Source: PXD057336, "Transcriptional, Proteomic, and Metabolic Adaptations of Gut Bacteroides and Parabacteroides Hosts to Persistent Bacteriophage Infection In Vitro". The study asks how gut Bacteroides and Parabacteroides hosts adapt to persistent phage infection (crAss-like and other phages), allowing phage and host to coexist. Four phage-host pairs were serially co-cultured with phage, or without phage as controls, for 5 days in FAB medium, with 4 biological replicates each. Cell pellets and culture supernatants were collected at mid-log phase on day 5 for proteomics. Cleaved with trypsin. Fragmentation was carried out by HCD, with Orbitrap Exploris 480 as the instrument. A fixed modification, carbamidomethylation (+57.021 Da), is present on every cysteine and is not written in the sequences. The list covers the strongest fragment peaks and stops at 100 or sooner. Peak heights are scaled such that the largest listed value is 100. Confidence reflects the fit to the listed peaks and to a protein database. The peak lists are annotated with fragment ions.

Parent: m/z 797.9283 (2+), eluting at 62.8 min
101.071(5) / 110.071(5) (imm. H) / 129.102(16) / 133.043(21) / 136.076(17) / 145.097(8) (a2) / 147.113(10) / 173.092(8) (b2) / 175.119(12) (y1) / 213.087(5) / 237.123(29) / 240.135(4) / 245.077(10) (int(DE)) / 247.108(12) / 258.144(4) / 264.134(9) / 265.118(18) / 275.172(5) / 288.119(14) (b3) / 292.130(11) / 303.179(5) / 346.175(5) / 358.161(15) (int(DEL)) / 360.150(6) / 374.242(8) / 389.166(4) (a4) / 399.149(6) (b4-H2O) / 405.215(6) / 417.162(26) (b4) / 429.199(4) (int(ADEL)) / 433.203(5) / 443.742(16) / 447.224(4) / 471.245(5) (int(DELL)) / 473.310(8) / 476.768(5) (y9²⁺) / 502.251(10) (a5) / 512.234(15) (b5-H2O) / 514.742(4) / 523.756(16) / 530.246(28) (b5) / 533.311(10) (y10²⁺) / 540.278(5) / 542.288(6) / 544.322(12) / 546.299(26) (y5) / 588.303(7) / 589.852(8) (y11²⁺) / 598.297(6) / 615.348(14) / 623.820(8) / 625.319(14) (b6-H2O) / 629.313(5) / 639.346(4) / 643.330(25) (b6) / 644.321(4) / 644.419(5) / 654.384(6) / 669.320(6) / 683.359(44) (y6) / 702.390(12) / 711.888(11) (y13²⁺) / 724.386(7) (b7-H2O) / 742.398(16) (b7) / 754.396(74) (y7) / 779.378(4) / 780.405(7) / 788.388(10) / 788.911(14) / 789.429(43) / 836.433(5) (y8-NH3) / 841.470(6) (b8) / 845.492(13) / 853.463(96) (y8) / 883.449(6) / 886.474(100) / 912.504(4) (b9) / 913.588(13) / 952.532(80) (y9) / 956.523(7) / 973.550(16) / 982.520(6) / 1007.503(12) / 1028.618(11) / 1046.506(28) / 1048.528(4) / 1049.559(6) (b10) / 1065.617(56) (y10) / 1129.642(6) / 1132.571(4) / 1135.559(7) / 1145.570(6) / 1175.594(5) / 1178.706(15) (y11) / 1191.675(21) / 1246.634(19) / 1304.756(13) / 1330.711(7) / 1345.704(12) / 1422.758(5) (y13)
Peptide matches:
- TADELLVVAHGNSLR - 0.99
Modified residues: none; Molecular formula: C68H115N21O23; Theoretical neutral mass: 1593.8475 Da; Precursor error: -3.4 ppm; Matched intensity: 48%; Bonds covered: 10 of 14; Measured neutral mass: 1593.842 Da; Stretches of unproven order: T1-A2, G11-L14
Likely interfering peptide: YTVTIEKGDPAAVCPSSAGAIAGR [z=3] - b2 265.12, y3 303.18, y6 544.32, y8 702.39, y10 886.47, b9 1007.50, y11 1046.51, y12 1145.57, b11 1175.59, b12 1246.63, b13 1345.70